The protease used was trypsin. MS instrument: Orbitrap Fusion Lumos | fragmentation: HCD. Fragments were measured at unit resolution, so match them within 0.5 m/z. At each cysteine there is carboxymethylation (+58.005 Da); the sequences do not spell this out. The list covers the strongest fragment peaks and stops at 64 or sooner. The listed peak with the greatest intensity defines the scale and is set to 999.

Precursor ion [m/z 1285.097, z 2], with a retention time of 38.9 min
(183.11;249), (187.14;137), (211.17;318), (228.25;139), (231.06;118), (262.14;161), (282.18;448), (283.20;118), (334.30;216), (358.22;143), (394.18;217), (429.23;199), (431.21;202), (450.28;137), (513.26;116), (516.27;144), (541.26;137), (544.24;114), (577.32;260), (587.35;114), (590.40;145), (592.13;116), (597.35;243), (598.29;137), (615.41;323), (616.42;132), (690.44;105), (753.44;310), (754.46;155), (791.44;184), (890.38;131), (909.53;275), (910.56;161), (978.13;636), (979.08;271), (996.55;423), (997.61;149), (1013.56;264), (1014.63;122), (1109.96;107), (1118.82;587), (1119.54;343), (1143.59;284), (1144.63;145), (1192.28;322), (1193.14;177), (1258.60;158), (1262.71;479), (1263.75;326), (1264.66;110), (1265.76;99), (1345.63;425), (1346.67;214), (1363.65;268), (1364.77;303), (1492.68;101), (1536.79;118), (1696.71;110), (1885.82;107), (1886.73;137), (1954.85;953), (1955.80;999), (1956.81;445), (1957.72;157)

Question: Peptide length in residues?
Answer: It contains 24 residues.

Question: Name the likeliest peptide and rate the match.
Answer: SVFPLAPCCGDTPSSTVTLGCLVK 99%

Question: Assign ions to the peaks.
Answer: 187.14 b2 | 228.25 y2-H2O | 334.30 b3 | 431.21 b4 | 516.27 a5 | 544.24 b5 | 577.32 y5 | 587.35 a6 | 597.35 b6-H2O | 615.41 b6 | 616.42 b6+i | 690.44 y6 | 791.44 y7 | 890.38 y8 | 978.13 y18²⁺ | 1013.56 y19²⁺ | 1118.82 y21²⁺ | 1192.28 y22²⁺ | 1262.71 y12 | 1263.75 y12+i | 1363.65 y13 | 1696.71 y16 | 1954.85 y18 | 1955.80 y18+i

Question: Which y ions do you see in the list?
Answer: y5, y6, y7, y8, y12, y13, y16, y18, y19, y21 and y22.

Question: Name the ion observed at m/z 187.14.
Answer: The peak at m/z 187.14 is assigned to b2, which represents the first 2 residues (SV), charge 1+.

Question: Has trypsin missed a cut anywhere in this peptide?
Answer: Count: 0.